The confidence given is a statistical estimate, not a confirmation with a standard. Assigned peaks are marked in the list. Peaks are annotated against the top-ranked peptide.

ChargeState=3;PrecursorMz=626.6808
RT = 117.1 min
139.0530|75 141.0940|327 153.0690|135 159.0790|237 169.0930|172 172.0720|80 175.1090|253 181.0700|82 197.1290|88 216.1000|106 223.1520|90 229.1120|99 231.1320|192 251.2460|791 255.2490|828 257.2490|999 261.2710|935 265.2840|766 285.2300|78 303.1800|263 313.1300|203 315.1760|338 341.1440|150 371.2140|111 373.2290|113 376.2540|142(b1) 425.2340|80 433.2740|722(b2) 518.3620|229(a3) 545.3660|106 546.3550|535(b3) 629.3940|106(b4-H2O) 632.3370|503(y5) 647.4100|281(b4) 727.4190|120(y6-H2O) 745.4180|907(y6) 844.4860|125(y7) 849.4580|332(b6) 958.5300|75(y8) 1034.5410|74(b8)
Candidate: [+304.2071]-AGITSDANVLTNELR 0.99
Mods: a TMTpro tag on the N-terminus
Elemental formula: C73[13C]7H137N21[15N]2O28
Calculated mass: 1877.0179 Da
Share of listed intensity explained: 35%
Residues the ladder does not order: S5-D6, T11-R15

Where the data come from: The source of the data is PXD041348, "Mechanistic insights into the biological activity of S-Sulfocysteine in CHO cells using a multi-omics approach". This sample is of Cricetulus griseus origin. The sample: run type: fraction series; strain: CHO-K1 GS; material: cells; extract: tryptic peptides, high pH reversed-phase fraction; fraction: fraction 2. Digestion of the proteins employed trypsin. Run on timsTOF Pro.